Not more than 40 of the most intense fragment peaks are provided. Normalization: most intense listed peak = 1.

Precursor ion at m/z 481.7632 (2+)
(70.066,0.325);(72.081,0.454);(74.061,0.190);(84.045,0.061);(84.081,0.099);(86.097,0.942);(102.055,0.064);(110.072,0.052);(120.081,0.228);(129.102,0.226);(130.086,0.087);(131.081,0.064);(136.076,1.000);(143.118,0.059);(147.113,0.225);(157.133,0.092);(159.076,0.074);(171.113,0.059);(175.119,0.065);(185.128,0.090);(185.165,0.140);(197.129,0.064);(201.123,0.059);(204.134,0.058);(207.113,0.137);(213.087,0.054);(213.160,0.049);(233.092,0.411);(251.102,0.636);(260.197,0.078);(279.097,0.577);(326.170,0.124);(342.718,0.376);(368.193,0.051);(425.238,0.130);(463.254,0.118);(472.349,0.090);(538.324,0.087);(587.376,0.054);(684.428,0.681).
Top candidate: YDPDLVLK [99%]
Modified residues: none
Formula: C45H71N9O14
Share of listed intensity explained: 76%
Bond coverage: 5 of 7
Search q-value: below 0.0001
From protein: L-arabinitol 4-dehydrogenase (CNAG_01949, J9VZN8)
Observed mass: 961.512 Da
Order not shown by the fragments: Y1-D2, L5-V6
Matched peaks: 147.113 y1, 260.197 y2, 472.349 y4, 587.376 y5, 684.428 y6, 342.718 y6^2+, 279.097 b2, 129.102 y1-H2O, 130.086 y1-NH3, 251.102 a2, 185.165 internal LV-CO, 213.087 internal DP, 213.160 internal LV, 326.170 internal PDL, 425.238 internal PDLV, 538.324 internal PDLVL, 70.066 immonium P, 72.081 immonium V, 84.081 immonium K-NH3, 86.097 immonium L/I, 136.076 immonium Y

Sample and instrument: Taxonomy: Cryptococcus neoformans VNI. The sample: strain: clinical isolate 2807 (VNI); material: cytoplasmic protein extract of yeast cells; medium: minimal medium. The peptides result from digestion with trypsin. Acquisition instrument: Q Exactive HF.